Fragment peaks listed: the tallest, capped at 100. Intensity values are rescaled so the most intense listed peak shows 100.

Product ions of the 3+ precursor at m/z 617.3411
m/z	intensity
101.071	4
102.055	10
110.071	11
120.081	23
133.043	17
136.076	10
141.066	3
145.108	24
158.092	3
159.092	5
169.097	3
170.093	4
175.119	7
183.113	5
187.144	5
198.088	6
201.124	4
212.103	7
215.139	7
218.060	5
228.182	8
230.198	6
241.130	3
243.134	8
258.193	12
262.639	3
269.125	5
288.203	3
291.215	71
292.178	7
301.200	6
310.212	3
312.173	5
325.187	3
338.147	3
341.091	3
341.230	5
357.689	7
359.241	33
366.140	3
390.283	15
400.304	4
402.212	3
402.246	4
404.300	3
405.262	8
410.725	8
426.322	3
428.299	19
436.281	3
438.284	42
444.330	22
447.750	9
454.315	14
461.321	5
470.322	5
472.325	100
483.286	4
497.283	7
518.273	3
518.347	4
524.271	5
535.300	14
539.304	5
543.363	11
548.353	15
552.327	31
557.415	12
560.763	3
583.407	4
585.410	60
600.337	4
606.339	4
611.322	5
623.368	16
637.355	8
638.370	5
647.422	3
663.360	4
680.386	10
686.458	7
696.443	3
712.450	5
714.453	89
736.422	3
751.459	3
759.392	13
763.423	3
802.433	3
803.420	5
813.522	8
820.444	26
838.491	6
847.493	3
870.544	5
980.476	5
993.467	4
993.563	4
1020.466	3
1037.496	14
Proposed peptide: [iTRAQ4plex]-LTLLEVGC[Carbamidomethyl]GT[Dehydrated]GANFK[iTRAQ4plex] [0.90]
Elemental formula: C77[13C]6H136N20[15N]2O23S
Monoisotopic mass: 1849.0011 Da
Precursor error: +0.2 ppm
Bond coverage: 14 of 14
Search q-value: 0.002
Observed mass: 1849.001 Da
Residues whose order the peaks leave open: none
Fragment ions:
291.215: y1+
438.284: y2+
552.327: y3+
623.368: y4+
680.386: y5+
763.423: y6+
820.444: y7+
410.725: y7++
980.476: y8+
1037.496: y9+
258.193: b1+
359.241: b2+
472.325: b3+
585.410: b4+
714.453: b5+
813.522: b6+
870.544: b7+
535.300: y3-NH3+
606.339: y4-NH3+
663.360: y5-NH3+
802.433: y7-H2O+
803.420: y7-NH3+
402.212: y7-NH3++
1020.466: y9-NH3+
341.230: b2-H2O+
454.315: b3-H2O+
696.443: b5-H2O+
230.198: a1+
444.330: a3+
557.415: a4+
686.458: a5+
141.066: GT[Dehydrated] internal
187.144: TL-CO internal
198.088: GT[Dehydrated]G internal
212.103: T[Dehydrated]GA internal
215.139: TL internal
218.060: GC[Carbamidomethyl] internal
243.134: LE internal
269.125: GT[Dehydrated]GA internal
102.055: imm E
120.081: imm F
133.043: imm C(cam)
145.108: intact tag

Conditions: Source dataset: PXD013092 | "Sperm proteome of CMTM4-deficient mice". Origin (species): Mus musculus. The sample: material: sperm; itraq mix: Cmtm4 knockout and wild type. Digested with trypsin. Instrument = Q Exactive.